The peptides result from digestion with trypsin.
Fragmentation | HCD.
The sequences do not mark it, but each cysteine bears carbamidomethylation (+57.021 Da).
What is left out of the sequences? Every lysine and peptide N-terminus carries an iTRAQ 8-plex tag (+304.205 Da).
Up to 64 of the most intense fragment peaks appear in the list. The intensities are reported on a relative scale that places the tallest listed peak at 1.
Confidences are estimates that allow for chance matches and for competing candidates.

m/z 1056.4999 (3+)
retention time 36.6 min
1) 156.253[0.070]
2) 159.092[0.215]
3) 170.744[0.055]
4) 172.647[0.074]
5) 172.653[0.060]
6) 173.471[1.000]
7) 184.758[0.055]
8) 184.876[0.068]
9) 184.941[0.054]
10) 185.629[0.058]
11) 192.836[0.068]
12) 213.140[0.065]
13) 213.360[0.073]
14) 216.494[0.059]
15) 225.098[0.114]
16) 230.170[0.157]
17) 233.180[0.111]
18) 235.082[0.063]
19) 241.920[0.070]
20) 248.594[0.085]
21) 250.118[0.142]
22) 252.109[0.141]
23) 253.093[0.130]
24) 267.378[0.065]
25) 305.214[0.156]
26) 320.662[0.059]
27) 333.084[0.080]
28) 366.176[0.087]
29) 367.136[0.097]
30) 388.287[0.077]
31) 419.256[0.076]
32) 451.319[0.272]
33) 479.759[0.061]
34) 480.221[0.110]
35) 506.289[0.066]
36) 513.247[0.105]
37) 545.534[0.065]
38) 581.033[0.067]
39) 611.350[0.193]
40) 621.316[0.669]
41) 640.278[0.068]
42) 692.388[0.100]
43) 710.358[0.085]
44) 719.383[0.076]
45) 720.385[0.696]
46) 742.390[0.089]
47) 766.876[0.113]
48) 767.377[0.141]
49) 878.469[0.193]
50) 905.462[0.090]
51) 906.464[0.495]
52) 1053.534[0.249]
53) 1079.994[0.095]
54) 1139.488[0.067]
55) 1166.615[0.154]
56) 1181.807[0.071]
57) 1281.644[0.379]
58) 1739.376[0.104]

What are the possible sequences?
NSDVWFLDHNYIENMNEMCK
Probability: 99%

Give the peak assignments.
451.319 y(1) | 611.350 y(2) | 742.390 y(3) | 419.256 b(1) | 506.289 b(2) | 621.316 b(3) | 720.385 b(4) | 906.464 b(5) | 1053.534 b(6) | 1166.615 b(7) | 1281.644 b(8) | 766.876 b(10)^2 | 692.388 a(4) | 878.469 a(5) | 225.098 DH-CO internal | 252.109 HN internal | 253.093 DH internal | 366.176 LDH internal | 367.136 DHN internal | 480.221 LDHN internal | 513.247 FLDH internal | 159.092 W immonium | 305.214 cleaved tag | 767.377 b(10)^2 iso1